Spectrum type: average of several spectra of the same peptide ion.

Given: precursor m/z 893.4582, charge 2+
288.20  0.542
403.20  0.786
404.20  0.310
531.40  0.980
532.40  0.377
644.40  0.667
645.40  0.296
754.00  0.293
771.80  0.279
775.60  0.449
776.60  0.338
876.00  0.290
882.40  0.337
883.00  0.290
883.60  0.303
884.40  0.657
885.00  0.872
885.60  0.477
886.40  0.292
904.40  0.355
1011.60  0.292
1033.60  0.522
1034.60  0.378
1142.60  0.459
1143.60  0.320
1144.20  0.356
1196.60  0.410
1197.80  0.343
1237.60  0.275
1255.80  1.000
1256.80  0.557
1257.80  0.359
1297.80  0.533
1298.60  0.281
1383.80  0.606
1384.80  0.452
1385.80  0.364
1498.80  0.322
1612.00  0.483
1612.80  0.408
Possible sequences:
1. ILYVTYEEMLQDLR	near certain, 99%
PTMs: none; Formula: C81H128N18O25S; Monoisotopic mass: 1784.9019 Da; Cleavages seen: 10 of 13
Peak identities: {"y2 +LR": 288.20, "y3 +D": 403.20, "y4 +Q": 531.40, "y5 +L": 644.40, "y6 +M": 775.60, "y7 +E": 904.40, "y8 +E": 1033.60, "y9 +Y": 1196.60, "y10 +T": 1297.80, "b7": 882.40, "b8 +E": 1011.60, "b9 +M": 1142.60, "b10 +L": 1255.80, "b11 +Q": 1383.80, "b12 +D": 1498.80, "b13 +L": 1612.00, "y12-H2O(2+)": 771.80, "b10-H2O": 1237.60, "precursor-H2O(2+)": 884.40, "y4 M+1": 532.40, "y5 M+1": 645.40, "y8 M+1": 1034.60, "b9 M+1": 1143.60, "b10 M+1": 1256.80, "b11 M+1": 1384.80, "b13 M+1": 1612.80}

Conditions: This sample is of Danio rerio origin. Frag. method: CID. Low-resolution MS/MS; allow 0.5 m/z on fragment masses.